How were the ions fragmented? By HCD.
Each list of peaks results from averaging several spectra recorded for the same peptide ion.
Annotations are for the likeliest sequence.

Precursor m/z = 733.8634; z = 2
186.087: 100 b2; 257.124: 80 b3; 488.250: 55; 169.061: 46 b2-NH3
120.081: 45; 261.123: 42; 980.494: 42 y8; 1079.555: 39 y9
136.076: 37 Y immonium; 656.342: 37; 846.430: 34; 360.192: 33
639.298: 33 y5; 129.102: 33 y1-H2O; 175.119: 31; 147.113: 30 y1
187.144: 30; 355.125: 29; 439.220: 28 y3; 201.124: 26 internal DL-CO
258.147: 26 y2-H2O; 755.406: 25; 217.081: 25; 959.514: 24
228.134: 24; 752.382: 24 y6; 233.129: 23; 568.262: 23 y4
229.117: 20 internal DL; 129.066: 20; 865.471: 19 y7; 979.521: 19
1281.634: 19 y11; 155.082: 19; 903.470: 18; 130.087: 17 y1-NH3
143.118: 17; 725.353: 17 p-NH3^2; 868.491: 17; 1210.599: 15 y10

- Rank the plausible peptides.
  GQAMVDLLAEYEK, 99%

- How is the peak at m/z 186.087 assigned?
  For m/z 186.087, the assignment is b2: the first 2 residues (GQ), charge 1+.

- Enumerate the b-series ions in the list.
  b2 and b3.

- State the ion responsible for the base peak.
  The signal at m/z 186.087 is annotated b2: the first 2 residues (GQ), charge 1+.